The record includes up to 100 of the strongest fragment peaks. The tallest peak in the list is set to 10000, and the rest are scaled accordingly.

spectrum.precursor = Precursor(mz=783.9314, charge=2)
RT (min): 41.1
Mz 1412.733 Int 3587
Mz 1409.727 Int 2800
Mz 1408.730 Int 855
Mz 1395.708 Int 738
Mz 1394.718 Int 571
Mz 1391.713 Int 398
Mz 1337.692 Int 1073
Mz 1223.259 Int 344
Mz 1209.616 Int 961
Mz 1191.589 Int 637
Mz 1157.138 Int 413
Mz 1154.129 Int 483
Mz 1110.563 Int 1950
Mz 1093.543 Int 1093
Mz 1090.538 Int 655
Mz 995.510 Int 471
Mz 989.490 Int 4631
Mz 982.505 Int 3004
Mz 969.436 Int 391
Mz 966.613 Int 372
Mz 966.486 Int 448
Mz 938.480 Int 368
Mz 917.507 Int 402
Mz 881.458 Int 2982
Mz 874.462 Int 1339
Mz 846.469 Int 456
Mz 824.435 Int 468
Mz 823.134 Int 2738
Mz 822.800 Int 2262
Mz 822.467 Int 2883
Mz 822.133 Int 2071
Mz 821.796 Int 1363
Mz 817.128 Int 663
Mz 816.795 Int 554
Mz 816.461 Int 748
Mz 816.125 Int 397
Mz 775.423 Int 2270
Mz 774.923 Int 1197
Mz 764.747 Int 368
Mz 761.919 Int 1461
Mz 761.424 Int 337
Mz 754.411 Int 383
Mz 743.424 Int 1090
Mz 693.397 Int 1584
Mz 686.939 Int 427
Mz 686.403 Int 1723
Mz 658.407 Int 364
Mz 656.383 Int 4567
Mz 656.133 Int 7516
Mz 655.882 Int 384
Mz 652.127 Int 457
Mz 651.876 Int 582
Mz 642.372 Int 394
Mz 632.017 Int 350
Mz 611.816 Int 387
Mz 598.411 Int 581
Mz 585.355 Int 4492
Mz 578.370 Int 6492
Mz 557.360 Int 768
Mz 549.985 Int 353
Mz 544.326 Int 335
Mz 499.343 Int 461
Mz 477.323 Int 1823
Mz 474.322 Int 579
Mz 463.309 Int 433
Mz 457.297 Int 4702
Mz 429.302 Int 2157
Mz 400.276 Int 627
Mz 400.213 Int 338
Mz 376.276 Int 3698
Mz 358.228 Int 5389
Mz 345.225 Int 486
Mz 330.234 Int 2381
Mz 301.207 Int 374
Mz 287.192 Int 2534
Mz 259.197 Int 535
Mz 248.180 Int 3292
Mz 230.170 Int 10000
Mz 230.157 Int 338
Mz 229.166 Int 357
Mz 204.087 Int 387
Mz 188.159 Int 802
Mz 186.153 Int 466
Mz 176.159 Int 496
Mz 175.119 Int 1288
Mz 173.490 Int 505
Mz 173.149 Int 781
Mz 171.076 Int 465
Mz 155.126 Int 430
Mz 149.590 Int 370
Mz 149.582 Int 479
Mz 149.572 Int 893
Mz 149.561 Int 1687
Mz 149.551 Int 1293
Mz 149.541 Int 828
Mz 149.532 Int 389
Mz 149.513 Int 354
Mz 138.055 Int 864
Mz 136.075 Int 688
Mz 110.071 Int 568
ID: (tmt)-GAVQTGMDTTK(tmt)
Match probability: 0.99
Modified residues: a TMT 6/10/11-plex tag on the N-terminus and a TMT 6/10/11-plex tag on K11
Formula: C60[13C]8H117N15[15N]2O22S
Monoisotopic mass: 1565.8489 Da
Precursor error: -0.4 ppm
Matched intensity: 51%
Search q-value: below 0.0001
Identified fragments:
230.170  intact tag
578.370  y3
358.228  b2
457.297  b3
989.490  b8
585.355  b4
376.276  y1
982.505  y7
881.458  y6
287.192  b1
330.234  a2
775.423  precursor-NH3++
429.302  a3
1110.563  y8
477.323  y2
686.403  b5
693.397  y4
874.462  b7
774.923  precursor-H2O++
1093.543  y8-NH3
743.424  b6
557.360  a4
1090.538  b9
1191.589  b10
259.197  a1
824.435  y5
846.469  a7
658.407  a5

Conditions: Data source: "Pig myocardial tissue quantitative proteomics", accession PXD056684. Sample organism: Sus scrofa domesticus. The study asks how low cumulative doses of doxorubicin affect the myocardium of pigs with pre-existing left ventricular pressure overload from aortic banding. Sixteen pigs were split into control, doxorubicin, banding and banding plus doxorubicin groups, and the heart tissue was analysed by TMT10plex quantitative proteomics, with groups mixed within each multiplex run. Recorded for this sample: strain: Large White; material: myocardial tissue. The peptides result from digestion with trypsin. These are HCD spectra acquired on Orbitrap Fusion.